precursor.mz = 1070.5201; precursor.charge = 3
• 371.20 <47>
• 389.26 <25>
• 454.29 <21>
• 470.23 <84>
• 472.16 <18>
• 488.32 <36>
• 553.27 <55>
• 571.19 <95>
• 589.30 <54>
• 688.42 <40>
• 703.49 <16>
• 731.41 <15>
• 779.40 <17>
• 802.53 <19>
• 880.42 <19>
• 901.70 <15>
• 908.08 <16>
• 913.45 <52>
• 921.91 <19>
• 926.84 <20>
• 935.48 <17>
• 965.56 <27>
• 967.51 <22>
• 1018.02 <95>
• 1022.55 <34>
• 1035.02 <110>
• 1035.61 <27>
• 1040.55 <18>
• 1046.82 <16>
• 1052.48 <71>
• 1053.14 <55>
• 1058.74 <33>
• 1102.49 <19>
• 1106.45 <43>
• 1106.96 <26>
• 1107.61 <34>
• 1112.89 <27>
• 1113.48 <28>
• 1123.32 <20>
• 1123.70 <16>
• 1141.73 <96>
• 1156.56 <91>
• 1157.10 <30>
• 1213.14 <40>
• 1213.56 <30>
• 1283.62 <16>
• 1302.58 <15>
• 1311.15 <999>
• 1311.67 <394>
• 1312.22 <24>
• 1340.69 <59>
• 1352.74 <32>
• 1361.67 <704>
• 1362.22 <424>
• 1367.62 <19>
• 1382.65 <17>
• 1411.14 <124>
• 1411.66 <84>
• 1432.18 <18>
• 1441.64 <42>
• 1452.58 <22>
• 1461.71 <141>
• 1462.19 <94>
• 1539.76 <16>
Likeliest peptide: MGVTVTPVISRPEGTGWTGC[Carbamidomethyl]TGYVQEVAEK (0.99)
Mods: carbamidomethylation on C20
Elemental formula: C139H221N37O46S2
Share of listed intensity explained: 58%
Backbone bonds with an ion: 11 of 29
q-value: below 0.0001
Taxon: Prymnesium parvum
Order taken from the database: M1-V3, P7-V8, S10-R11, P12-W17, G19-T21, Y23-K30
Labelled peaks: y8 965.56, y9 1022.55, y12 1340.69, y13 1441.64, y21^2+ 1156.56, y22^2+ 1213.14, y24^2+ 1311.15, y25^2+ 1361.67, y26^2+ 1411.14, y27^2+ 1461.71, b4 389.26, b5 488.32, b6 589.30, b11 1141.73, y25-18^2+ 1352.74, b4-18 371.20, b5-18 470.23, b10-18 967.51, b6-18 or b11^2+ 571.19, y19^2+ or b20-18^2+ 1035.02

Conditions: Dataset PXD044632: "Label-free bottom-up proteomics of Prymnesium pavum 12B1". The sample comes from Prymnesium parvum. Conditions of this sample: strain: 12B1; material: lyophilized cell pellet; extract: tryptic peptides (urea/SDS lysate). The proteins had been digested by trypsin. Fragmentation by CID; spectra measured on Orbitrap Fusion. MS2 resolution: low (0.5 m/z tolerance).